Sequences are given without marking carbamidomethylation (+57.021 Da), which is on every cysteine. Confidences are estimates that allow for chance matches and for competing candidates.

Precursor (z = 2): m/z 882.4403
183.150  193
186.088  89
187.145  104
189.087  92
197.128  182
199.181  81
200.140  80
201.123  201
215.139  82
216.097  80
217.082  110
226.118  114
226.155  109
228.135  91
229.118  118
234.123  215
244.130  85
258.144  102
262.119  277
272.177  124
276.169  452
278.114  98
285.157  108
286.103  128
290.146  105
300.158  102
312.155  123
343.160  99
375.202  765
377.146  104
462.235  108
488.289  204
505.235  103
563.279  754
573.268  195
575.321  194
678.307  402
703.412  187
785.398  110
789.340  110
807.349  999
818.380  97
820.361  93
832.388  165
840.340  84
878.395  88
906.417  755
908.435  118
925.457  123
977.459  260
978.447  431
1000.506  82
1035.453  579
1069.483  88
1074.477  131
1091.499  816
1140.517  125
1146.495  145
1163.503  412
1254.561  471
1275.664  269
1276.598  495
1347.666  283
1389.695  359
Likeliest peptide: NFLLLQGGTWEENSR (0.99)
Theoretical neutral mass: 1762.8638 Da
Matched peaks: 216.097 = int. GGT | 234.123 = a(2) | 262.119 = b(2) | 375.202 = b(3) | 488.289 = b(4) | 505.235 = y(4) | 820.361 = y(6) | 978.447 = y(8) | 1035.453 = y(9) | 1146.495 = y(10)-NH3 | 1163.503 = y(10) | 1276.598 = y(11) | 1389.695 = y(12)

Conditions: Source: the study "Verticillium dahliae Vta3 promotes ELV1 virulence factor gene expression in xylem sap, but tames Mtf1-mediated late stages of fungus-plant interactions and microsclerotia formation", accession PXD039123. The sample was prepared from Verticillium dahliae JR2. Experimental condition: strain: JR2; material: mycelium; medium: potato dextrose medium; time: 5 days growth; extract: GFP-Trap pull-down eluate. The digest was prepared with trypsin. Instrument for these spectra: Q Exactive HF. The peak lists were processed by MaxQuant, which moves fragments of known charge to their 1+ m/z.